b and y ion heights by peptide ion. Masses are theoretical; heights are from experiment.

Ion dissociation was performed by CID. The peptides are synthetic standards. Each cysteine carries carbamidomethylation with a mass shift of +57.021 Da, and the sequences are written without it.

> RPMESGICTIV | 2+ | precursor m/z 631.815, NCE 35
<peaks>
    231.1703 (46) <y2>
    254.1611 (13) <b2>
    301.1418 (5) <b5++>
    329.6525 (3) <b6++>
    332.2180 (12) <y3>
    385.2016 (14) <b3>
    386.1945 (5) <b7++>
    466.2099 (26) <b8++>
    492.2487 (76) <y4>
    514.2442 (94) <b4>
    516.7337 (350) <b9++>
    573.2758 (999) <b10++>
    601.2762 (82) <b5>
    605.3327 (18) <y5>
    658.2977 (17) <b6>
    662.3542 (7) <y6>
    749.3862 (30) <y7>
    771.3818 (151) <b7>
    878.4288 (12) <y8>
    931.4124 (62) <b8>
    1009.4693 (10) <y9>
    1032.4601 (248) <b9>
    1145.5442 (21) <b10>
</peaks>

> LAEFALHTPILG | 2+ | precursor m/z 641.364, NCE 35
<peaks>
    185.1284 (4) <b2>
    189.1234 (44) <y2>
    302.2074 (6) <y3>
    314.1711 (20) <b3>
    319.1870 (1) <y6++>
    399.2602 (71) <y4>
    411.2476 (7) <y8++>
    442.2372 (5) <b8++>
    461.2395 (33) <b4>
    490.7636 (53) <b9++>
    500.3079 (58) <y5>
    532.2766 (65) <b5>
    547.3057 (378) <b10++>
    549.3031 (54) <y10++>
    584.8217 (30) <y11++>
    603.8477 (999) <b11++>
    645.3607 (5) <b6>
    750.4509 (55) <y7>
    782.4196 (56) <b7>
    821.4880 (46) <y8>
    883.4672 (71) <b8>
    968.5564 (40) <y9>
    980.5200 (20) <b9>
    1093.6040 (639) <b10>
    1097.5990 (25) <y10>
    1168.6361 (3) <y11>
    1206.6881 (1) <b11>
</peaks>

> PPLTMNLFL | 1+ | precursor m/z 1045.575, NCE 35
<peaks>
    308.1969 (47) <b3>
    392.2544 (1) <y3>
    409.2445 (86) <b4>
    506.2973 (14) <y4>
    540.2850 (136) <b5>
    637.3378 (252) <y5>
    654.3279 (256) <b6>
    738.3855 (50) <y6>
    767.4120 (509) <b7>
    851.4695 (30) <y7>
    914.4804 (999) <b8>
    948.5223 (96) <y8>
</peaks>

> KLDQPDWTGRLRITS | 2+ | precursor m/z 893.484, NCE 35
<peaks>
    320.1816 (2) <y3>
    357.2133 (27) <b3>
    401.7483 (4) <y7++>
    452.2722 (2) <y8++>
    476.2827 (16) <y4>
    485.2718 (17) <b4>
    521.2536 (1) <b9++>
    545.3118 (190) <y9++>
    582.3246 (7) <b5>
    589.3668 (47) <y5>
    599.3042 (8) <b10++>
    602.8253 (83) <y10++>
    651.3517 (41) <y11++>
    655.8462 (1) <b11++>
    697.3515 (447) <b6>
    715.3810 (999) <y12++>
    733.8968 (77) <b12++>
    745.4679 (7) <y6>
    772.8944 (110) <y13++>
    790.4388 (19) <b13++>
    802.4894 (9) <y7>
    829.4365 (41) <y14++>
    840.9626 (66) <b14++>
    903.5370 (6) <y8>
    984.4785 (12) <b8>
    1041.5000 (2) <b9>
    1089.6163 (403) <y9>
    1197.6011 (16) <b10>
    1204.6433 (11) <y10>
    1301.6960 (24) <y11>
    1310.6852 (2) <b11>
    1429.7546 (14) <y12>
    1544.7816 (1) <y13>
    1579.8704 (1) <b13>
</peaks>

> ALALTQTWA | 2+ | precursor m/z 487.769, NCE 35
<peaks>
    185.1284 (56) <b2>
    256.1656 (40) <b3>
    276.1343 (71) <y2>
    369.2496 (157) <b4>
    377.1819 (108) <y3>
    470.2973 (999) <b5>
    505.2405 (197) <y4>
    598.3559 (79) <b6>
    606.2882 (205) <y5>
    699.4036 (81) <b7>
    719.3723 (22) <y6>
    790.4094 (75) <y7>
    885.4828 (185) <b8>
</peaks>

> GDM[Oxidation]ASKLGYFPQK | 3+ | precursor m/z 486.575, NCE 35
<peaks>
    138.0893 (5) <y2++>
    147.1128 (38) <y1>
    173.0557 (59) <b2>
    260.1499 (139) <y4++>
    275.1714 (39) <y2>
    320.0911 (269) <b3>
    341.6816 (203) <y5++>
    360.1733 (205) <b7++>
    370.1923 (108) <y6++>
    372.2242 (384) <y3>
    388.6840 (201) <b8++>
    391.1282 (224) <b4>
    426.7343 (151) <y7++>
    470.2157 (253) <b9++>
    478.1602 (307) <b5>
    519.2925 (307) <y4>
    534.2979 (874) <y9++>
    543.7499 (207) <b10++>
    569.8164 (866) <y10++>
    606.2552 (265) <b6>
    643.3341 (999) <y11++>
    656.3055 (259) <b12++>
    682.3559 (249) <y5>
    719.3392 (42) <b7>
    739.3774 (370) <y6>
    776.3607 (166) <b8>
    852.4614 (50) <y7>
    939.4241 (30) <b9>
    1086.4924 (5) <b10>
</peaks>

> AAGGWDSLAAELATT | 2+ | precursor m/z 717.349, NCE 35
<peaks>
    221.1132 (82) <y2>
    257.1244 (21) <b4>
    292.1503 (58) <y3>
    405.2344 (278) <y4>
    443.2037 (98) <b5>
    534.2770 (231) <y5>
    558.2307 (98) <b6>
    605.3141 (258) <y6>
    645.2627 (64) <b7>
    676.3512 (210) <y7>
    758.3468 (298) <b8>
    789.4352 (39) <y8>
    829.3839 (387) <b9>
    876.4673 (56) <y9>
    900.4210 (425) <b10>
    991.4942 (65) <y10>
    1029.4636 (999) <b11>
    1142.5476 (381) <b12>
    1177.5735 (8) <y11>
    1213.5848 (536) <b13>
    1234.5950 (9) <y12>
    1314.6324 (31) <b14>
</peaks>

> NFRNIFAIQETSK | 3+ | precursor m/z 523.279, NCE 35
<peaks>
    168.0999 (12) <y3++>
    234.1448 (124) <y2>
    262.1186 (45) <b2>
    296.6505 (144) <y5++>
    323.1770 (206) <b5++>
    335.1925 (69) <y3>
    353.1925 (490) <y6++>
    388.7111 (702) <y7++>
    396.7112 (659) <b6++>
    418.2197 (316) <b3>
    432.2298 (667) <b7++>
    462.2453 (230) <y8++>
    464.2351 (374) <y4>
    488.7718 (806) <b8++>
    518.7873 (8) <y9++>
    532.2626 (75) <b4>
    552.8011 (270) <b9++>
    592.2937 (999) <y5>
    617.3224 (106) <b10++>
    645.3467 (414) <b5>
    653.8593 (254) <y11++>
    667.8462 (352) <b11++>
    705.3777 (760) <y6>
    711.3622 (110) <b12++>
    727.3936 (121) <y12++>
    776.4149 (880) <y7>
    792.4152 (217) <b6>
    863.4523 (371) <b7>
    923.4833 (154) <y8>
    976.5363 (46) <b8>
    1104.5948 (7) <b9>
</peaks>